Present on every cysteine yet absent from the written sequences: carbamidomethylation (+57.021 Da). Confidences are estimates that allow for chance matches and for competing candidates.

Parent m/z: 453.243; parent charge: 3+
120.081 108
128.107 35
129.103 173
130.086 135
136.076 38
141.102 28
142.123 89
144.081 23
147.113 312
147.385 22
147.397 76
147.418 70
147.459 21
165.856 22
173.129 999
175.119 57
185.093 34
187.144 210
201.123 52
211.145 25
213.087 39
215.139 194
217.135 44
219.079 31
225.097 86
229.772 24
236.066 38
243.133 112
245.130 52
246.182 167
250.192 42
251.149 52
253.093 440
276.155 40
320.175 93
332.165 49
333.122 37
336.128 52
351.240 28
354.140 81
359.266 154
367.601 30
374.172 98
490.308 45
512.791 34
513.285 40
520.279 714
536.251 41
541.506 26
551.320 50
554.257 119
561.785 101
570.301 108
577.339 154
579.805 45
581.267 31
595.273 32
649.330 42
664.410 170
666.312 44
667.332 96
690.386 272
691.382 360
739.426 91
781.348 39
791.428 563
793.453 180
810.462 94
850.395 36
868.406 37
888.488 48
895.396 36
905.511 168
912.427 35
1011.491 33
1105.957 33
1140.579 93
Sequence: SIDHTLNSMLVK
Confidence: 99%
PTMs: none | Elemental formula: C58H100N16O19S | Calculated monoisotopic mass: 1356.7071 Da | Intensity explained: 40% | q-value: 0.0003 | Protein: Tyrosine-protein kinase receptor (LOC113501838, A0A7E5WE26) | Location: 792-803 | Measured neutral mass: 1356.707 Da
Fragment annotation: y1 = 147.113 | y2 = 246.182 | y3 = 359.266 | y4 = 490.308 | y5 = 577.339 | y6 = 691.382 | y8 = 905.511 | b2 = 201.123 | b5 = 554.257 | y1-H2O = 129.103 | y1-NH3 = 130.086 | y8-NH3 = 888.488 | y10-NH3 = 1140.579 | y10-H2O^2+ = 570.301 | b5-H2O = 536.251 | b6-H2O = 649.330 | a2 = 173.129 | int SML = 332.165 | int NSM = 333.122 | int DHT-H2O = 336.128 | int DHT = 354.140

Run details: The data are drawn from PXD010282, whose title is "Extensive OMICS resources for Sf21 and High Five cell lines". The study's record names Spodoptera frugiperda and Trichoplusia ni. Sample conditions: strain: High Five; material: cells; extract: tryptic peptides, high pH reversed-phase prefractionated; method: MaxQuant Andromeda peak list, HCD FTMS. Protein digestion was performed with trypsin. The peak lists were processed by MaxQuant, which moves fragments of known charge to their 1+ m/z.